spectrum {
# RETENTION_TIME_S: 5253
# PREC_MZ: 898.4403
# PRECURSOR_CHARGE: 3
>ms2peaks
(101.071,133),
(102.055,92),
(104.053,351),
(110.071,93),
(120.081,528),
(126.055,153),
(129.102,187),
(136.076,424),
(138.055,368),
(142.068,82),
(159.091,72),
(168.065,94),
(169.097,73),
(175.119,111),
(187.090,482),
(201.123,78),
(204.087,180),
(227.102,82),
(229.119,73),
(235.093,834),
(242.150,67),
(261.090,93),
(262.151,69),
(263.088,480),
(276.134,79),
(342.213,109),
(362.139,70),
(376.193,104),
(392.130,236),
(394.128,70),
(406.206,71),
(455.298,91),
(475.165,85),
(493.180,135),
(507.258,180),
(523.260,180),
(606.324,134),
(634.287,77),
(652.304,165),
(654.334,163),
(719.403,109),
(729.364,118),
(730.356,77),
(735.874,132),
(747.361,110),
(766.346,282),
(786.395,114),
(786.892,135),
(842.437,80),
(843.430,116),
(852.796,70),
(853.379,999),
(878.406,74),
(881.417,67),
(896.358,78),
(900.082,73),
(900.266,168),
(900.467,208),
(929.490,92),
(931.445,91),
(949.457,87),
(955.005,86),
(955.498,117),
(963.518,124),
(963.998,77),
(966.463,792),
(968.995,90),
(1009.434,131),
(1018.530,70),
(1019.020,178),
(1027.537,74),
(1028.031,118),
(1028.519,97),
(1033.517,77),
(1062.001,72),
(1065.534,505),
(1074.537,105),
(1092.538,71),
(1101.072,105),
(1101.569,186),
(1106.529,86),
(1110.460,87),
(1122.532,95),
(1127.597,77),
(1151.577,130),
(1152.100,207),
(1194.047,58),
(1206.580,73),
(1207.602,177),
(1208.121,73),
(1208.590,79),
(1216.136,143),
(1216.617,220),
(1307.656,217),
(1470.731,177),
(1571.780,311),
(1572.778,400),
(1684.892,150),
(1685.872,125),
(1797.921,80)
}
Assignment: MMETFQQLITYKVISNEFNSRN (0.95)
Molecular formula: C118H185N31O37S2; Matched intensity: 46%; Protein: Ubiquitin-protein ligase E3A (UBE3A, Q05086); Protein's organism: Homo sapiens; Precursor neutral mass: 2692.299 Da; Order not shown by the fragments: K12-N16, E17-N19, S20-N22
Fragment ions: 101.071 [Imm-Q], 102.055 [Imm-E], 104.053 [Imm-M], 120.081 [Imm-F], 136.076 [Imm-Y], 235.093 [a2], 263.088 [b2], 362.139 [internal-MET], 376.193 [y3], 392.130 [b3], 475.165 [b4-H2O], 493.180 [b4], 654.334 [y11(2+)], 735.874 [y12(2+)], 766.346 [y6], 786.395 [y13(2+)], 786.892 [y13(2+) 13C], 896.358 [b7], 955.005 [y16-NH3(2+)], 955.498 [b16-H2O(2+)], 963.518 [y16(2+)], 1009.434 [b8], 1018.530 [y17-H2O(2+)], 1019.020 [y17-NH3(2+)], 1027.537 [y17(2+)], 1028.031 [y17(2+) 13C], 1092.538 [y18-NH3(2+)], 1101.072 [y18(2+)], 1101.569 [y18(2+) 13C], 1122.532 [b9], 1151.577 [y19(2+)], 1207.602 [y20-NH3(2+)], 1216.136 [y20(2+)], 1307.656 [y11], 1470.731 [y12], 1571.780 [y13], 1572.778 [y13 13C], 1684.892 [y14], 1797.921 [y15]

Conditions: The biological material was derived from Homo sapiens. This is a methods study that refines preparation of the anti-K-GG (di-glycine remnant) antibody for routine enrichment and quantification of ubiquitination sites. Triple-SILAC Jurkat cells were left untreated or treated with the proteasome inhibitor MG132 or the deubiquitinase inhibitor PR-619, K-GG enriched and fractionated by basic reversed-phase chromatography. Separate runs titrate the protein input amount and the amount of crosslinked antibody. Sample conditions: extract: K-GG peptide immunoprecipitation; dose: 10 mg protein input. MS2 fragmentation method: HCD.